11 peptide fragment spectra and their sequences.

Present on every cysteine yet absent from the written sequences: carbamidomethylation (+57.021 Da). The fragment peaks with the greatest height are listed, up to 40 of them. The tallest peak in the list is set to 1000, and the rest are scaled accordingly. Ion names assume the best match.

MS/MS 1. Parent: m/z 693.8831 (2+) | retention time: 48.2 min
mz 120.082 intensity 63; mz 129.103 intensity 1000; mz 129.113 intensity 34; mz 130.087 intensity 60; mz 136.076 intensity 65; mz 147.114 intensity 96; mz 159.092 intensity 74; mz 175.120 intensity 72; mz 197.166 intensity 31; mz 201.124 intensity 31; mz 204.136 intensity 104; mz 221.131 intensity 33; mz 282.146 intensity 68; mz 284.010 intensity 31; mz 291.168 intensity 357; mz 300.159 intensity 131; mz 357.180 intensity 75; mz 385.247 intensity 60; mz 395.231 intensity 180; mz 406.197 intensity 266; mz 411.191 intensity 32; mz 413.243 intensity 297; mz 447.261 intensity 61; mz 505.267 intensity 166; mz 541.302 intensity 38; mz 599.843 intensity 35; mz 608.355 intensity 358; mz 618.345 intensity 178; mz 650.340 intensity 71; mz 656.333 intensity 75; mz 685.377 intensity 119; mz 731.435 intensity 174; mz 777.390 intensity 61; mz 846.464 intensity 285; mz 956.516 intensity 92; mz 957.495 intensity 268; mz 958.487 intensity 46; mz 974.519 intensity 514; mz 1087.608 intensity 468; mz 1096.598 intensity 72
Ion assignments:
| m/z | ion |
|---|---|
| 147.114 | y1 +K |
| 204.136 | y2 +G |
| 291.168 | y3 +S |
| 406.197 | y4 +D |
| 505.267 | y5 +V |
| 618.345 | y6 +L |
| 731.435 | y7 +L |
| 846.464 | y8 +D |
| 974.519 | y9 +Q |
| 1087.608 | y10 +I |
| 608.355 | y11²⁺ +K |
| 300.159 | b2 +(+42.01)-EK |
| 413.243 | b3 +I |
| 541.302 | b4 +Q |
| 656.333 | b5 +D |
| 1096.598 | b9 |
| 129.103 | y1-H2O |
| 130.087 | y1-NH3 |
| 956.516 | y9-H2O |
| 957.495 | y9-NH3 |
| 599.843 | y11-NH3²⁺ |
| 282.146 | b2-H2O |
| 395.231 | b3-H2O |
| 385.247 | a3 |
| 357.180 | IQD internal |
Best match: (+42.01)-EKIQDLLVDSGK
Assignment confidence: firm
Error: +8.2 ppm; Species: Homo sapiens

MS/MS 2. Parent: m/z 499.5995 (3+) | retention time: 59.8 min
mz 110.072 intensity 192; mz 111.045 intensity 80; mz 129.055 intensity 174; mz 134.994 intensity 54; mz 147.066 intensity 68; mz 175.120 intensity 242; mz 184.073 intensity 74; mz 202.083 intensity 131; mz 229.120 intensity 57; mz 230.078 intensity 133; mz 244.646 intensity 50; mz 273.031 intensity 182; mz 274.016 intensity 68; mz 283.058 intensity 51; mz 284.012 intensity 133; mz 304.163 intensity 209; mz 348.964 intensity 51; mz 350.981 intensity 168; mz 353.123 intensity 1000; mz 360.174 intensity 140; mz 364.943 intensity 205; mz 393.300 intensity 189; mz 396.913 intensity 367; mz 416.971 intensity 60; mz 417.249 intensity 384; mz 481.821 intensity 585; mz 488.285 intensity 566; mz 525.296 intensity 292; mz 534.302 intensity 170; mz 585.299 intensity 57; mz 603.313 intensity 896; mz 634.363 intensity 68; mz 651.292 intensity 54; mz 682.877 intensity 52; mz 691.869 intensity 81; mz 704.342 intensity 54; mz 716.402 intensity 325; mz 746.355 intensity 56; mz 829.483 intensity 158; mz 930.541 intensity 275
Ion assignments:
| m/z | ion |
|---|---|
| 175.120 | y1 +R |
| 304.163 | y2 +E |
| 417.249 | y3 +L |
| 488.285 | y4 +A |
| 244.646 | y4²⁺ |
| 603.313 | y5 +D |
| 716.402 | y6 +L |
| 829.483 | y7 +L |
| 930.541 | y8 +T |
| 534.302 | y9²⁺ +H |
| 634.363 | y11²⁺ +SI |
| 230.078 | b2 +(+43.01)-N(+0.98)A |
| 585.299 | y5-H2O |
| 525.296 | y9-H2O²⁺ |
| 202.083 | a2 |
| 229.120 | LD internal |
| 110.072 | H immonium |
Best match: (+43.01)-N(+0.98)ASIHTLLDALER
Assignment confidence: firm
Error: +9.1 ppm; Species: Homo sapiens

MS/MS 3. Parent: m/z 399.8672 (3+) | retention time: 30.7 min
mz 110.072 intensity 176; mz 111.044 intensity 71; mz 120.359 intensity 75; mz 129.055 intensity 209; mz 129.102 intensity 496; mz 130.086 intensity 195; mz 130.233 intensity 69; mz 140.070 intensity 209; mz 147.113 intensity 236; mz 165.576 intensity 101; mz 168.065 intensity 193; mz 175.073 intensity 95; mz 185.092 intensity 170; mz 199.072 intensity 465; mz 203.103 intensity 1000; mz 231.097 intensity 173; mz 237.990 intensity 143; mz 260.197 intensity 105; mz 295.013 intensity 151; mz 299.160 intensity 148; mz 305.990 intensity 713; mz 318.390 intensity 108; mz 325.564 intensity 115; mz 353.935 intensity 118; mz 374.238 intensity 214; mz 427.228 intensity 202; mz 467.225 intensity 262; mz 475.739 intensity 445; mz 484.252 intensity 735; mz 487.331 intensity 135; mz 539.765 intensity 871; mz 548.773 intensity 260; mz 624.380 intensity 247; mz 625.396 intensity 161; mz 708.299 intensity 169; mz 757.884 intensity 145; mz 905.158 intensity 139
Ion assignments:
| m/z | ion |
|---|---|
| 147.113 | y1 +K |
| 260.197 | y2 +L |
| 374.238 | y3 +N |
| 624.380 | y5 +HI |
| 427.228 | y7²⁺ +ND |
| 484.252 | y8²⁺ +N |
| 548.773 | y9²⁺ +E |
| 231.097 | b2 +TE |
| 129.102 | y1-H2O |
| 130.086 | y1-NH3 |
| 475.739 | y8-NH3²⁺ |
| 539.765 | y9-H2O²⁺ |
| 203.103 | a2 |
| 110.072 | H immonium |
Best match: TENNDHINLK
Assignment confidence: good
Error: +1.0 ppm

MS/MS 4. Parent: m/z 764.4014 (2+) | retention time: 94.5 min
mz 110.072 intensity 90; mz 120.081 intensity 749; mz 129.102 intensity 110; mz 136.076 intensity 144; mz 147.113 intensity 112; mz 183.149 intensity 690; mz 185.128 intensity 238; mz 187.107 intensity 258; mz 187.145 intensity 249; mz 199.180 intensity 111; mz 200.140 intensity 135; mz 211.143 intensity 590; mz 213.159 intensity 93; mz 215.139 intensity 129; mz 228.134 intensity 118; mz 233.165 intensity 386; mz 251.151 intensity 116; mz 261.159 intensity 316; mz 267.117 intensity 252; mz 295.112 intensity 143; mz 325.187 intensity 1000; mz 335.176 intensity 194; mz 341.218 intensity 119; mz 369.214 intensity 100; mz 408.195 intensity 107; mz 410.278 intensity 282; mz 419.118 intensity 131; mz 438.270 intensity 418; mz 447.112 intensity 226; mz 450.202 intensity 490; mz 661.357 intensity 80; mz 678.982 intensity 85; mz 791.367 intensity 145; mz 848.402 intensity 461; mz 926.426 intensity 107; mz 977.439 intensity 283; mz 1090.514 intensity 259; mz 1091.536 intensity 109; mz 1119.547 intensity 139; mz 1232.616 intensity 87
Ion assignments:
| m/z | ion |
|---|---|
| 147.113 | y1 +K |
| 335.176 | y3 +GM |
| 450.202 | y4 +N(+0.98) |
| 791.367 | y7 +PLM |
| 848.402 | y8 +G |
| 977.439 | y9 +E |
| 1090.514 | y10 +I |
| 211.143 | b2 +PL |
| 325.187 | b3 +N |
| 438.270 | b4 +I |
| 129.102 | y1-H2O |
| 1232.616 | b12-H2O |
| 183.149 | a2 |
| 410.278 | a4 |
| 200.140 | LN-CO internal |
| 228.134 | LN internal |
| 341.218 | LNI internal |
Best match: PLNIIEGPLMN(+0.98)GMK
Assignment confidence: firm
Error: +3.0 ppm; Species: Homo sapiens

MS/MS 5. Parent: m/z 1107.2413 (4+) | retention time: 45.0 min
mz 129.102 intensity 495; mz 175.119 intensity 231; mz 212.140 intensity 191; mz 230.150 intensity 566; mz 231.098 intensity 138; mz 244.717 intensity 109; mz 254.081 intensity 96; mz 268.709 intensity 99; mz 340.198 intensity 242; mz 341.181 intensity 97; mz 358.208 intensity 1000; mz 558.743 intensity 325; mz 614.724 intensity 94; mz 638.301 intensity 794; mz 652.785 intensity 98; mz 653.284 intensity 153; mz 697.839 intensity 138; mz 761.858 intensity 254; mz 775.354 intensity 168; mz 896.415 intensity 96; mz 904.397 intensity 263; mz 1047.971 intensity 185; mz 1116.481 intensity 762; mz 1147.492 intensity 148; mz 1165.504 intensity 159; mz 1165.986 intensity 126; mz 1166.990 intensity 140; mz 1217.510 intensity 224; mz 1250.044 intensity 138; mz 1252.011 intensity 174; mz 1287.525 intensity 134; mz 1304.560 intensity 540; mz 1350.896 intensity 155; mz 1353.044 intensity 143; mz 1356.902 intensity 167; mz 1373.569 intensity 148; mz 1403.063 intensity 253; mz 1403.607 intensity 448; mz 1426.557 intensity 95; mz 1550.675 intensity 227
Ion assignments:
| m/z | ion |
|---|---|
| 175.119 | y1 +R |
| 638.301 | y6 |
| 775.354 | y7 +H |
| 904.397 | y8 +E |
| 1116.481 | y10 +PD |
| 558.743 | y10²⁺ |
| 1217.510 | y11 +T |
| 1304.560 | y12 +S |
| 652.785 | y12²⁺ |
| 1403.607 | y13 +V |
| 1550.675 | y14 +F |
| 1165.986 | y21²⁺ |
| 1252.011 | y23²⁺ +GD |
| 1287.525 | y24²⁺ +A |
| 230.150 | b2 +TK |
| 358.208 | b3 +Q |
| 761.858 | b13²⁺ |
| 1047.971 | b19²⁺ |
| 212.140 | b2-H2O |
| 340.198 | b3-H2O |
| 341.181 | b3-NH3 |
| 1147.492 | b21-NH3²⁺ |
| 231.098 | TE internal |
| 653.284 | y12²⁺ iso1 |
Best match: TKQPQENTTHVEEVTEAGDSEGEQSYFVSTPDEHPGGHDR with an M+1 precursor
Assignment confidence: good
Species: Homo sapiens

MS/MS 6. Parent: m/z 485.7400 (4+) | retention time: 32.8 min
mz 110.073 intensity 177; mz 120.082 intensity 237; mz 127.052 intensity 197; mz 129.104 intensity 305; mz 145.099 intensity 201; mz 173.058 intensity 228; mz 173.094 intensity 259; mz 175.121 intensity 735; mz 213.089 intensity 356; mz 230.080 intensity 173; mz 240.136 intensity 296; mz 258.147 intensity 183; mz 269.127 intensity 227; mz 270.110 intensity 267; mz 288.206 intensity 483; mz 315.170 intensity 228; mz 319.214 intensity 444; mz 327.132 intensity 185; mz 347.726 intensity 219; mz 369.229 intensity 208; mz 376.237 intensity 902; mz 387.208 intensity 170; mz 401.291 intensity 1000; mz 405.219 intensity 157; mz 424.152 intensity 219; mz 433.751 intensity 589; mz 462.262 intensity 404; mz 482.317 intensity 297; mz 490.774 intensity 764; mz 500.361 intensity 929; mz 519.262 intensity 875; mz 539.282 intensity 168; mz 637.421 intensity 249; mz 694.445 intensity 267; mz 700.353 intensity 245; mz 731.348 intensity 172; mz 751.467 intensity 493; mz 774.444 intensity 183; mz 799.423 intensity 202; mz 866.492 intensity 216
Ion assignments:
| m/z | ion |
|---|---|
| 175.121 | y1 +R |
| 288.206 | y2 +L |
| 401.291 | y3 +I |
| 500.361 | y4 +V |
| 637.421 | y5 +H |
| 319.214 | y5²⁺ |
| 694.445 | y6 +G |
| 347.726 | y6²⁺ |
| 751.467 | y7 +G |
| 376.237 | y7²⁺ |
| 866.492 | y8 +N(+0.98) |
| 433.751 | y8²⁺ |
| 462.262 | y9²⁺ +G |
| 490.774 | y10²⁺ +G |
| 258.147 | b2 +KE |
| 405.219 | b3 +F |
| 519.262 | b5 +GG |
| 731.348 | b7 +PD |
| 539.282 | y11-H2O²⁺ |
| 240.136 | b2-H2O |
| 387.208 | b3-H2O |
| 173.058 | DG internal |
| 213.089 | PD internal |
| 230.080 | DGG internal |
| 270.110 | GPD internal |
| 327.132 | GGPD internal |
| 110.073 | H immonium |
| 120.082 | F immonium |
Best match: KEFGGPDGGDGGN(+0.98)GGHVILR
Assignment confidence: firm
Error: +6.4 ppm; Species: Homo sapiens

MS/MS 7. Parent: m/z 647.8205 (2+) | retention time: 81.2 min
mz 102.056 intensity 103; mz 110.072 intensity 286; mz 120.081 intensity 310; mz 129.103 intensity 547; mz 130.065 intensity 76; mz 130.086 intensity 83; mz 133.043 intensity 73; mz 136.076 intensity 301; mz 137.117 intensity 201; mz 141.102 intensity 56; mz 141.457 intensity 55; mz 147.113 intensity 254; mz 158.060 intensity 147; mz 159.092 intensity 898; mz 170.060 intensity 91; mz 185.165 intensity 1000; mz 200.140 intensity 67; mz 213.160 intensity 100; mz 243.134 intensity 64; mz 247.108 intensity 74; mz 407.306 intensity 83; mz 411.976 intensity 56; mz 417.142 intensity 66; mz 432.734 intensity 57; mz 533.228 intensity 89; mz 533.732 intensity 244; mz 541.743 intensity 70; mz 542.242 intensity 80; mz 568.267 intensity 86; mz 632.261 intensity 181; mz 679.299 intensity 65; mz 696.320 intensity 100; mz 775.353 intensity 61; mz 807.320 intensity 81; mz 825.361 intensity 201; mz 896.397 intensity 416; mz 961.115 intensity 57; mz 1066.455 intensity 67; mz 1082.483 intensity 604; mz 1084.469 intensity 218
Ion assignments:
| m/z | ion |
|---|---|
| 147.113 | y1 +K |
| 568.267 | y4 +Q(+0.98)YE |
| 696.320 | y5 +Q |
| 825.361 | y6 +E |
| 896.397 | y7 +A |
| 1082.483 | y8 +W |
| 541.743 | y8²⁺ |
| 213.160 | b2 +VI |
| 129.103 | y1-H2O |
| 130.086 | y1-NH3 |
| 679.299 | y5-NH3 |
| 533.228 | y8-NH3²⁺ |
| 185.165 | a2 |
| 102.056 | E immonium |
| 136.076 | Y immonium |
| 159.092 | W immonium |
| 542.242 | y8²⁺ iso1 |
Best match: VIWAEQQ(+0.98)YEK
Assignment confidence: good
Error: +1.8 ppm; Species: Homo sapiens

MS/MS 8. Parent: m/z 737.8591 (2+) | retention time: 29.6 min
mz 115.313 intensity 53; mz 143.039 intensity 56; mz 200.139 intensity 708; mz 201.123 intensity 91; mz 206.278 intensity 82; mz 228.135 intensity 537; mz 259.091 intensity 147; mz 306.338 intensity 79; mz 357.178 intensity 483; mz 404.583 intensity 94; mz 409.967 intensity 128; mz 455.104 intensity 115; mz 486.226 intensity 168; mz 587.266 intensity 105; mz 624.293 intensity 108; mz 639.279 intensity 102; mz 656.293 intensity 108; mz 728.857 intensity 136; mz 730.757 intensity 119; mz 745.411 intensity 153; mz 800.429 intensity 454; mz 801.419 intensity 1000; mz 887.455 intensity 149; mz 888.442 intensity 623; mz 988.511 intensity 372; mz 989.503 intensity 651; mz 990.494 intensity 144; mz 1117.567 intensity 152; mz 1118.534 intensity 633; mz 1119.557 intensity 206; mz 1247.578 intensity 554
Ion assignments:
| m/z | ion |
|---|---|
| 801.419 | y7 |
| 888.442 | y8 +S |
| 989.503 | y9 +T |
| 1118.534 | y10 +E |
| 1247.578 | y11 +E |
| 624.293 | y11²⁺ |
| 228.135 | b2 +NL |
| 357.178 | b3 +E |
| 486.226 | b4 +E |
| 587.266 | b5 +T |
| 656.293 | b6-H2O |
| 200.139 | a2 |
| 728.857 | precursor-H2O²⁺ |
| 201.123 | VT internal |
Best match: NLEETSPVTQ(+0.98)AER
Assignment confidence: good
Error: +6.1 ppm; Species: Homo sapiens

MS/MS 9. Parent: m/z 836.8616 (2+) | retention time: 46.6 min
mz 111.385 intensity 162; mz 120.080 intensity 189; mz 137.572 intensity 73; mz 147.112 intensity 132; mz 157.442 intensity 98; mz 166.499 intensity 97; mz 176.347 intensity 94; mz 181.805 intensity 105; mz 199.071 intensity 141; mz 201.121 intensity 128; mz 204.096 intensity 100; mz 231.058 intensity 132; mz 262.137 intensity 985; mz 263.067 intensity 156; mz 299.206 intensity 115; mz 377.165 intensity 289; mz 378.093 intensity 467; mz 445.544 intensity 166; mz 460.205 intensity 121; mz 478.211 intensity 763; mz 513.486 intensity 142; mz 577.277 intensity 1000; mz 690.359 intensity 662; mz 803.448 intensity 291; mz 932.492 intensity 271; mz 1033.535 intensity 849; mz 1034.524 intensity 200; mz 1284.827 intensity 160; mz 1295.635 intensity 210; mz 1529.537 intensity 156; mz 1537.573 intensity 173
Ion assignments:
| m/z | ion |
|---|---|
| 147.112 | y1 +K |
| 262.137 | y2 +D |
| 377.165 | y3 +D |
| 478.211 | y4 +T |
| 577.277 | y5 +V |
| 690.359 | y6 +I |
| 803.448 | y7 +L |
| 932.492 | y8 +E |
| 1033.535 | y9 +T |
| 1295.635 | y11 +DF |
| 231.058 | b2 +DD |
| 378.093 | b3 +M(+15.99) |
| 460.205 | y4-H2O |
| 201.121 | VT internal |
| 263.067 | DM(+15.99) internal |
| 120.080 | F immonium |
Best match: DDM(+15.99)DFTELIVTDDK
Assignment confidence: firm
Error: -5.9 ppm; Species: Homo sapiens

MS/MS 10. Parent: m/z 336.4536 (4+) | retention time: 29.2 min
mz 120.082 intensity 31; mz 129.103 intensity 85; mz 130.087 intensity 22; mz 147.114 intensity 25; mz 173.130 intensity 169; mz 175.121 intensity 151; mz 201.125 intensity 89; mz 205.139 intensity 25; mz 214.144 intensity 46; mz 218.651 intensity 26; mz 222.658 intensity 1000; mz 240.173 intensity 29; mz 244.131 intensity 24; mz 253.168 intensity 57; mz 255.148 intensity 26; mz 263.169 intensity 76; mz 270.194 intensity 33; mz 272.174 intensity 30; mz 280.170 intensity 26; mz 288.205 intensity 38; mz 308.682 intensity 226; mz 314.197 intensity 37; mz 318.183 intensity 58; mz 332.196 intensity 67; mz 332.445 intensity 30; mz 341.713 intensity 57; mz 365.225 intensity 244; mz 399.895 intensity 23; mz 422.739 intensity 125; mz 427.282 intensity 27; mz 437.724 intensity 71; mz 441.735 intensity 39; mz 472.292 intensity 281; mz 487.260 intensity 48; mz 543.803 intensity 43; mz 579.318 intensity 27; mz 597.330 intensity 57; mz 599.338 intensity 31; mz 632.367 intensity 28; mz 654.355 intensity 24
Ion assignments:
| m/z | ion |
|---|---|
| 175.121 | y1 +R |
| 222.658 | y3²⁺ +LR |
| 280.170 | y4²⁺ +D |
| 308.682 | y5²⁺ +G |
| 365.225 | y6²⁺ +L |
| 422.739 | y7²⁺ +D |
| 487.260 | y8²⁺ +E |
| 543.803 | y9²⁺ +L |
| 129.103 | b2²⁺ +KK |
| 314.197 | y2-NH3 |
| 427.282 | y3-NH3 |
| 214.144 | y3-NH3²⁺ |
| 240.173 | b2-NH3 |
| 597.330 | b5-NH3 |
| 441.735 | b8-NH3²⁺ |
| 332.196 | precursor-NH3⁴⁺ |
| 270.194 | LR internal |
| 332.445 | precursor-NH3⁴⁺ iso1 |
Best match: KKLEDLGDLRR
Assignment confidence: firm
Error: +9.2 ppm; Species: Homo sapiens

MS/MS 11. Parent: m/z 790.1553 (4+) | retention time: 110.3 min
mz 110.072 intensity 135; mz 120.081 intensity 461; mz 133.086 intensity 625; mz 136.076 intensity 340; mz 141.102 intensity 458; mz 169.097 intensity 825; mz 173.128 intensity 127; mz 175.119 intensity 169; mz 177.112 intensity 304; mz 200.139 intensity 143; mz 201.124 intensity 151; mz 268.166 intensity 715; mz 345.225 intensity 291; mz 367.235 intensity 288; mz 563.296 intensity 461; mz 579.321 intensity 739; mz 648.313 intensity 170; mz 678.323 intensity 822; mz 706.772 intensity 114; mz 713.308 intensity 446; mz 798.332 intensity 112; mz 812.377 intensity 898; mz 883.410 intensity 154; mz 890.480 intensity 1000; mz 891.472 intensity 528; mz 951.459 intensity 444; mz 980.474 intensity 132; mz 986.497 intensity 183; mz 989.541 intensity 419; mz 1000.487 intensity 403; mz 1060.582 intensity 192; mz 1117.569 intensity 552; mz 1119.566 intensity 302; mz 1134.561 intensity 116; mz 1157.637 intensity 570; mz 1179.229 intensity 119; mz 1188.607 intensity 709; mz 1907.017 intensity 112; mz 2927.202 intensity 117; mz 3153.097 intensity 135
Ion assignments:
| m/z | ion |
|---|---|
| 175.119 | y1 +R |
| 345.225 | y3 +GL |
| 563.296 | y5 +MS |
| 678.323 | y6 +D |
| 890.480 | y8 +VI |
| 989.541 | y9 +V |
| 1060.582 | y10 +A |
| 1157.637 | y11 +P |
| 579.321 | y11²⁺ |
| 648.313 | b5 |
| 1117.569 | b9 |
| 1188.607 | b10 +A |
| 1000.487 | b18²⁺ |
| 141.102 | AP-CO internal |
| 169.097 | AP internal |
| 268.166 | VAP internal |
| 367.235 | VPAV internal |
| 110.072 | H immonium |
| 136.076 | Y immonium |
Best match: AYYHLLEQVAPKGDEEGVPAVVIDMSGLR with an M+1 precursor
Assignment confidence: good
Species: Homo sapiens

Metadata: Sample: Homo sapiens. Protease: trypsin. Fragmented using HCD.